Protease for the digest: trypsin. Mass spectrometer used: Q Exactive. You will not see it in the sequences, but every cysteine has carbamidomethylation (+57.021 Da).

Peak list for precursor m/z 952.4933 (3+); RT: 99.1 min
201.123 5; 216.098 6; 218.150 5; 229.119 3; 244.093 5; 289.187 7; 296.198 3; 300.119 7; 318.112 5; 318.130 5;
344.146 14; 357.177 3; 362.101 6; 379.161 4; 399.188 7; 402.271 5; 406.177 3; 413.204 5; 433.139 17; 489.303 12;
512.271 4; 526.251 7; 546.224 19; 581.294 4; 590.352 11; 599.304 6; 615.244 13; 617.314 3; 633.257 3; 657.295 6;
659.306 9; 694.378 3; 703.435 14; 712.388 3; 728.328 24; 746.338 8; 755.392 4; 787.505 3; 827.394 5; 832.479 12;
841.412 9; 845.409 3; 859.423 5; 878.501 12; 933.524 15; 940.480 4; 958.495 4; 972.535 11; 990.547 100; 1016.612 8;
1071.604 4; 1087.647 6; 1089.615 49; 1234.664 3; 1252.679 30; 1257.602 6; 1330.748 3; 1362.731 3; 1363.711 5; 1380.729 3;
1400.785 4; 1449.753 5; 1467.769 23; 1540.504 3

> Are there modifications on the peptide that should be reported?
No modification to report.

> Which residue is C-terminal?
Lysine [K].

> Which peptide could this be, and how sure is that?
IDDMALSIVSETISQYVGTELTSLAAK [very high]

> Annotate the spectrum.
a2 201.123
internal SQ 216.098
y2 218.150
b2 229.119
y3 289.187
internal SET-H2O 300.119
internal DMA 318.112
internal SET 318.130
b3 344.146
internal DDM 362.101
internal SQY 379.161
y4 402.271
internal DDMA 433.139
y5 489.303
b5 546.224
y6 590.352
b6 659.306
y7 703.435
b7-H2O 728.328
b7 746.338
y8 832.479
b8-H2O 841.412
b8 859.423
y9 933.524
b9-H2O 940.480
b9 958.495
y10-H2O 972.535
y10 990.547
y11-H2O 1071.604
y11 1089.615
y12-H2O 1234.664
y12 1252.679
b12-H2O 1257.602
y13-H2O 1362.731
y13-NH3 1363.711
y13 1380.729
y14-H2O 1449.753
y14 1467.769
Another precursor seems to contribute: NQILVQSGTAMLAQANQATQSVLSLLR, charge 3, m/z 952.52; its peaks: y7 787.505, y9 1016.612, y10 1087.647, y13 1400.785